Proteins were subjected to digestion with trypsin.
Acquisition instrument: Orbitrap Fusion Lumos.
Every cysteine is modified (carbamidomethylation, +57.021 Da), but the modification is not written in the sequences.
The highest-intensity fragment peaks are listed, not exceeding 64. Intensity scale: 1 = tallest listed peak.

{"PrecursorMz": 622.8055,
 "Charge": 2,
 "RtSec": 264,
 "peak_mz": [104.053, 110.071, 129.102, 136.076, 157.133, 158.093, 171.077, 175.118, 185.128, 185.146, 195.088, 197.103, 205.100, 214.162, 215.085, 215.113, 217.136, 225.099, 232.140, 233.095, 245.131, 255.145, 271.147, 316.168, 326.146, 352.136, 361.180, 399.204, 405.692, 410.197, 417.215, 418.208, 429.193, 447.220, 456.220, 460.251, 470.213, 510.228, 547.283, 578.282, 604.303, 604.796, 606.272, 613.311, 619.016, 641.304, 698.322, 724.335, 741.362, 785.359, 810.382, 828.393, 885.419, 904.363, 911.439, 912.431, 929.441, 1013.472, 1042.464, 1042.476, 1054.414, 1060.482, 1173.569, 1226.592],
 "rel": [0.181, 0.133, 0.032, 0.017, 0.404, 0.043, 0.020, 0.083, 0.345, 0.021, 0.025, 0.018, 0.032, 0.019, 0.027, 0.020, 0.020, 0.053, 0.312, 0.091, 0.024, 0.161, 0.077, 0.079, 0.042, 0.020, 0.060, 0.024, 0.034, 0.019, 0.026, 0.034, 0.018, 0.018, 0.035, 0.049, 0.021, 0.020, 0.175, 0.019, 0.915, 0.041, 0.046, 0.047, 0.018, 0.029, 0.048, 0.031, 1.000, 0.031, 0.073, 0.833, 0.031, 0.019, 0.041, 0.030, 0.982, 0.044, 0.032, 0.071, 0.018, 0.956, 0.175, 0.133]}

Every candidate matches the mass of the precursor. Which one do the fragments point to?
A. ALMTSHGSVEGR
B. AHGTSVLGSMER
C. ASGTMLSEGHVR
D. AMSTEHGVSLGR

Option: A; peptide: ALMTSHGSVEGR. For the b and y ions, the match counts are 18 for A, 2 for B, 2 for C and 4 for D.

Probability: 99%
Annotation:
104.053 Imm-M
110.071 Imm-H
157.133 a(2)
158.093 y(1)-NH3
175.118 y(1)
185.128 b(2)
195.088 internal HG
197.103 internal SH-CO
205.100 internal MT-CO
215.085 internal MT-H2O
215.113 y(2)-NH3
217.136 internal LM-CO
225.099 internal SH
232.140 y(2)
233.095 internal MT
245.131 internal LM
316.168 b(3)
326.146 internal TSH
361.180 y(3)
399.204 b(4)-H2O
405.692 y(8)-H2O(2+)
417.215 b(4)
456.220 y(9)-H2O(2+)
460.251 y(4)
547.283 y(5)
578.282 y(11)-H2O(2+)
604.303 y(6)
613.311 a(6)
641.304 b(6)
698.322 b(7)
724.335 y(7)-NH3
741.362 y(7)
785.359 b(8)
810.382 y(8)-H2O
828.393 y(8)
911.439 y(9)-H2O
929.441 y(9)
1013.472 b(10)
1042.476 y(10)-H2O
1060.482 y(10)
1173.569 y(11)